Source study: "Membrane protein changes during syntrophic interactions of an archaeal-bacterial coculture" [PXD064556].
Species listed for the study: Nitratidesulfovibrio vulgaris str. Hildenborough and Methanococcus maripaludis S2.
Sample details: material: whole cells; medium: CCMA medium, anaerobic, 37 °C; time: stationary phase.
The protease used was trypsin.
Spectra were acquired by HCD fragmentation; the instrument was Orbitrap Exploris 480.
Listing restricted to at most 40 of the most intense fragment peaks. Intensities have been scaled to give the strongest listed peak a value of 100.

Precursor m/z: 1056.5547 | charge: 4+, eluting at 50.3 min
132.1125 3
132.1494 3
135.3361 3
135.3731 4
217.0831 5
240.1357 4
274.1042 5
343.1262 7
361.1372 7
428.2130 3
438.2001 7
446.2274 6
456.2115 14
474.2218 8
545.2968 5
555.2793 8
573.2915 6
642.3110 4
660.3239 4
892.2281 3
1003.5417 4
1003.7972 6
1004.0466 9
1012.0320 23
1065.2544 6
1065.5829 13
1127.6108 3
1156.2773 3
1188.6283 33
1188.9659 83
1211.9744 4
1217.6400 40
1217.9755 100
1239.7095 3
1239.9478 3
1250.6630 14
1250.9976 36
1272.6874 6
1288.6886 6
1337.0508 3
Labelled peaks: 1012.0320 -> y18++; 1065.2544 -> y29+++; 1156.2773 -> y32+++ +SAD; 1188.6283 -> y33+++ +P; 1217.6400 -> y34+++ +S; 1250.6630 -> y35+++ +V; 217.0831 -> b2 +SE; 274.1042 -> b3 +G; 361.1372 -> b4 +S; 474.2218 -> b5 +L; 573.2915 -> b6 +V; 660.3239 -> b7 +S; 343.1262 -> b4-H2O; 456.2115 -> b5-H2O; 555.2793 -> b6-H2O; 642.3110 -> b7-H2O; 446.2274 -> a5; 545.2968 -> a6; 1065.5829 -> y29+++ isotope; 1188.9659 -> y33+++ isotope; 1217.9755 -> y34+++ isotope; 1250.9976 -> y35+++ isotope
Peptide matches:
1. SEGSLVSPSADGSLLTTITRLDPLYVNFGVPGTEMSSLRR [possible, 60%]